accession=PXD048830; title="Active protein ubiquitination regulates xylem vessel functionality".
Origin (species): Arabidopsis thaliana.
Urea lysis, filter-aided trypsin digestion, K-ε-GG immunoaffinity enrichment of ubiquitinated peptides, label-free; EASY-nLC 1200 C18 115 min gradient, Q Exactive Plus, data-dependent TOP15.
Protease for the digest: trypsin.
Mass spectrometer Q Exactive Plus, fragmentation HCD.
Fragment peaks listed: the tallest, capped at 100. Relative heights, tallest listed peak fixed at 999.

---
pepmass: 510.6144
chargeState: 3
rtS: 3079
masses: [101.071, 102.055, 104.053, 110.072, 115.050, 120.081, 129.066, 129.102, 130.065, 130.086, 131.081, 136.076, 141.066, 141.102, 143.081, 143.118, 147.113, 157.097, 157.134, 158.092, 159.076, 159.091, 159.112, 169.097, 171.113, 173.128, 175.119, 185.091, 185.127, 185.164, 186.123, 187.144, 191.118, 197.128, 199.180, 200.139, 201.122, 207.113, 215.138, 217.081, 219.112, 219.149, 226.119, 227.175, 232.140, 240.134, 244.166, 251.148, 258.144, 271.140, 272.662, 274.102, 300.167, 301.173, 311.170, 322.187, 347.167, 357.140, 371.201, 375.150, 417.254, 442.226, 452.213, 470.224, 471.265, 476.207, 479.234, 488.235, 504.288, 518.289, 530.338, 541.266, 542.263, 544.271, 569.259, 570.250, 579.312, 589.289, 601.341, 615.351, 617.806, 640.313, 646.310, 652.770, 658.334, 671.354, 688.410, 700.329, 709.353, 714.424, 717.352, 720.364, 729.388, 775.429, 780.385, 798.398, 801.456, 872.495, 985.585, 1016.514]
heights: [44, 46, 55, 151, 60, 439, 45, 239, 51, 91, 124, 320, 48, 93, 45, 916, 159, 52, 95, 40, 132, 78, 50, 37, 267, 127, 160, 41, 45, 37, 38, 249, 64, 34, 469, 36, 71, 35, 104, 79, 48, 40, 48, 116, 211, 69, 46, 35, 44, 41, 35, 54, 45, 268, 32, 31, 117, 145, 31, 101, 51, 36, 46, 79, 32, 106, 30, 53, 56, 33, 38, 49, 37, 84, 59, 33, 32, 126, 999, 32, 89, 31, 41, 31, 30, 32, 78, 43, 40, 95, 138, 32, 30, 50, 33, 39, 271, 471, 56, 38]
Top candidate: GLSADTIASLPSK(+114.04)R (confident, 99%)
Intensity explained: 39% | Bonds covered: 10 of 13 | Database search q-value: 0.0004
Annotated peaks:
601.34  y4
143.12  a2
872.50  y7
801.46  y6
301.17  y4²⁺
171.11  b2
175.12  y1
375.15  SADT internal
714.42  y5
240.13  b3-H2O
504.29  y3
985.59  y8
274.10  SAD internal
417.25  y2
258.14  b3
158.09  y1-NH3
798.40  b9-H2O
311.17  b4-H2O
671.35  y12-H2O²⁺
658.33  b7